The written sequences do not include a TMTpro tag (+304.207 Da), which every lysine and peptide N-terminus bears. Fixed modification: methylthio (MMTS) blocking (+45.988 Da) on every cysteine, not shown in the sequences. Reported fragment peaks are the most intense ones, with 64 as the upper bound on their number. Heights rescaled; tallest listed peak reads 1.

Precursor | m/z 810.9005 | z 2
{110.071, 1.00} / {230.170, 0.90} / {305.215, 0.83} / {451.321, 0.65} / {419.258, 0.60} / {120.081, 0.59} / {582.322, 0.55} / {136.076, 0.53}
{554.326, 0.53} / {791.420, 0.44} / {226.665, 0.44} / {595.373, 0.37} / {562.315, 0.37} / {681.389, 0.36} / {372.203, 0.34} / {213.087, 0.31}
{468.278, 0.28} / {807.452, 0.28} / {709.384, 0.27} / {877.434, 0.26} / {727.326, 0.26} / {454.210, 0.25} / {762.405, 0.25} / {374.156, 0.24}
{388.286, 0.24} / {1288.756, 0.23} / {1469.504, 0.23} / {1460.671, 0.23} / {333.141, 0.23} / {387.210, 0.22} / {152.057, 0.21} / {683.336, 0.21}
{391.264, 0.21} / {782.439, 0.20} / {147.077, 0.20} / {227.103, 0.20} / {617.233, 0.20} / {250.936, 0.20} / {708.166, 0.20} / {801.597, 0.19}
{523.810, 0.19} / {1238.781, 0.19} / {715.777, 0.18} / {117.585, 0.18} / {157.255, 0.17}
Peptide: CSWSPDGSK - medium, 65%
Neutral mass: 1619.786 Da
Annotated peaks: 451.321: y1+; 595.373: y3+; 807.452: y5+; 454.210: b1+; 727.326: b3+; 305.215: intact tag

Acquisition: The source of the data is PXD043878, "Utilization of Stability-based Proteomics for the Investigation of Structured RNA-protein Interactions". Sample species: Homo sapiens. Experimental condition: strain: LNCaP; material: nuclear lysate. Digest: trypsin. The instrument in this experiment was Orbitrap Exploris 480; ions were fragmented by HCD.